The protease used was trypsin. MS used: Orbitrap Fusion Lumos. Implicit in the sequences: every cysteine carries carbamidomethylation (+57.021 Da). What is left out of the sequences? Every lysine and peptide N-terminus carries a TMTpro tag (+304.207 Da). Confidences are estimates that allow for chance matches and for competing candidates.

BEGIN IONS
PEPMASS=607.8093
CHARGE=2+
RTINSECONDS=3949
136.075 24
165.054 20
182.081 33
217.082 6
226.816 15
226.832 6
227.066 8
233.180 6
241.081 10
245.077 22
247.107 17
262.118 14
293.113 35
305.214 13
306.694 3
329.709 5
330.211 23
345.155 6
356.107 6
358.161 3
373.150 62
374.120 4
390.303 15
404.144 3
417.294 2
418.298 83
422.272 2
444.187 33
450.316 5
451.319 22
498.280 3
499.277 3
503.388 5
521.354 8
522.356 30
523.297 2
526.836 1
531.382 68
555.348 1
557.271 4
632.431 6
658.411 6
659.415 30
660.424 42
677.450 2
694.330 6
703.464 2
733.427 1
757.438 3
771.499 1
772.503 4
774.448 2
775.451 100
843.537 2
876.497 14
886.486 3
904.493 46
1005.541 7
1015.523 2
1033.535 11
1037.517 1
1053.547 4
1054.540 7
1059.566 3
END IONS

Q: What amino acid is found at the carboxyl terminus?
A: It is tyrosine (Y).

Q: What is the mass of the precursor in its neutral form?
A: Mass (neutral) 1213.604 Da, computed as (m/z − 1.00728) × 2.

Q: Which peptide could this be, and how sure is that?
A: LIEDEEY
How sure: 99%

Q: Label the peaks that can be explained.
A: imm. Y at 136.075, y1 at 182.081, int(ED-CO) at 217.082, int(ED-H2O) at 227.066, int(ED) at 245.077, y2-H2O at 293.113, whole tag at 305.214, int(EDE-H2O) at 356.107, int(IED) at 358.161, int(EDE) at 374.120, a1 at 390.303, b1 at 418.298, a2 at 503.388, b2 at 531.382, a3 at 632.431, b3 at 660.424, b4-H2O at 757.438, b4 at 775.451, a5 at 876.497, b5-H2O at 886.486, b5 at 904.493, a6 at 1005.541, b6-H2O at 1015.523, b6 at 1033.535

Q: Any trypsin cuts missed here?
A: No.

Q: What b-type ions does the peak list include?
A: b1, b2, b3, b4, b5 and b6.

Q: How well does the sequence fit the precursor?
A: Expected m/z 607.8092; deviation +0.1 ppm.